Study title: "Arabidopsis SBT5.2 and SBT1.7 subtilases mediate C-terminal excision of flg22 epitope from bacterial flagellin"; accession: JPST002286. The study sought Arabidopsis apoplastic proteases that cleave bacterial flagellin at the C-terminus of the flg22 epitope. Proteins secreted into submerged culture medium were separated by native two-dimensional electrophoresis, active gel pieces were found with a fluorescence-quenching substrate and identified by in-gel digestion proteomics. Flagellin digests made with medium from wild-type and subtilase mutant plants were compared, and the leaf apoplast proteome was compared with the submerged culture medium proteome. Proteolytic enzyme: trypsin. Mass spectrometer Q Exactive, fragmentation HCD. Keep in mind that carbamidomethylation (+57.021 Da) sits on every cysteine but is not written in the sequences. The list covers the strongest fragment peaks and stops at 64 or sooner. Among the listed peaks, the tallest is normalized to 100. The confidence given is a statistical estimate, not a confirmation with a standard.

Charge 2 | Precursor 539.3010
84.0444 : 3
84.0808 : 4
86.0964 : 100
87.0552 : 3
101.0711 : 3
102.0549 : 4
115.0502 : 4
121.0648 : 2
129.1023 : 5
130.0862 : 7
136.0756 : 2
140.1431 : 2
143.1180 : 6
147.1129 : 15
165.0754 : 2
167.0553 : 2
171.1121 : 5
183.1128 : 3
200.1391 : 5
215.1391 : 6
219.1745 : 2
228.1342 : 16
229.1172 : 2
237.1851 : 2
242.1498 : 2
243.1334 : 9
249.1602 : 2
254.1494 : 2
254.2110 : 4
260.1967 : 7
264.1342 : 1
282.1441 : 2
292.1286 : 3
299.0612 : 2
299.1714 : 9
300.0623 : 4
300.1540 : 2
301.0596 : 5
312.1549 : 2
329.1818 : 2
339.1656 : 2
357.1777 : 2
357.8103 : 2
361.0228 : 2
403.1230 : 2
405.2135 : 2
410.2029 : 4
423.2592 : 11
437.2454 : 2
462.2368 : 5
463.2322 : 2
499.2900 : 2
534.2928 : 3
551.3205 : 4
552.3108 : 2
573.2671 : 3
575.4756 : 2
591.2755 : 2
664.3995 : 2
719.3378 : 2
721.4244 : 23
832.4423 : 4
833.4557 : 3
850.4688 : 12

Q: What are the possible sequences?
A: GGLEGIQYIK (confidence 99%)

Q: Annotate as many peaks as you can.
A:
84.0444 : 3 [E-H2O immonium]
84.0808 : 4 [K-NH3 immonium]
86.0964 : 100 [L/I immonium]
87.0552 : 3 [a2]
101.0711 : 3 [Q immonium]
102.0549 : 4 [E immonium]
115.0502 : 4 [b2]
121.0648 : 2 [?]
129.1023 : 5 [y1-H2O]
130.0862 : 7 [y1-NH3]
136.0756 : 2 [Y immonium]
140.1431 : 2 [?]
143.1180 : 6 [int. GL-CO]
147.1129 : 15 [y1]
165.0754 : 2 [?]
167.0553 : 2 [?]
171.1121 : 5 [int. GL]
183.1128 : 3 [?]
200.1391 : 5 [a3]
215.1391 : 6 [int. LE-CO]
219.1745 : 2 [?]
228.1342 : 16 [b3]
229.1172 : 2 [?]
237.1851 : 2 [?]
242.1498 : 2 [int. IQ]
243.1334 : 9 [int. LE]
249.1602 : 2 [?]
254.1494 : 2 [?]
254.2110 : 4 [?]
260.1967 : 7 [y2]
264.1342 : 1 [int. QY-CO]
282.1441 : 2 [int. GLE-H2O]
292.1286 : 3 [int. QY]
299.0612 : 2 [?]
299.1714 : 9 [int. GIQ]
300.0623 : 4 [?]
300.1540 : 2 [int. GLE]
301.0596 : 5 [?]
312.1549 : 2 [?]
329.1818 : 2 [a4]
339.1656 : 2 [b4-H2O]
357.1777 : 2 [b4]
357.8103 : 2 [?]
361.0228 : 2 [?]
403.1230 : 2 [?]
405.2135 : 2 [int. IQY]
410.2029 : 4 [?]
423.2592 : 11 [y3]
437.2454 : 2 [?]
462.2368 : 5 [int. GIQY]
463.2322 : 2 [?]
499.2900 : 2 [?]
534.2928 : 3 [y4-NH3]
551.3205 : 4 [y4]
552.3108 : 2 [?]
573.2671 : 3 [?]
575.4756 : 2 [?]
591.2755 : 2 [?]
664.3995 : 2 [y5]
719.3378 : 2 [?]
721.4244 : 23 [y6]
832.4423 : 4 [?]
833.4557 : 3 [?]
850.4688 : 12 [y7]

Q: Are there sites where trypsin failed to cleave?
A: None.

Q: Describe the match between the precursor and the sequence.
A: theoretical_mz=539.3006; error=+0.8 ppm.

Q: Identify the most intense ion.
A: m/z 86.0964 is identified as L/I immonium, representing the immonium ion of leucine or isoleucine.

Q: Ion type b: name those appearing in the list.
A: b2, b3 and b4.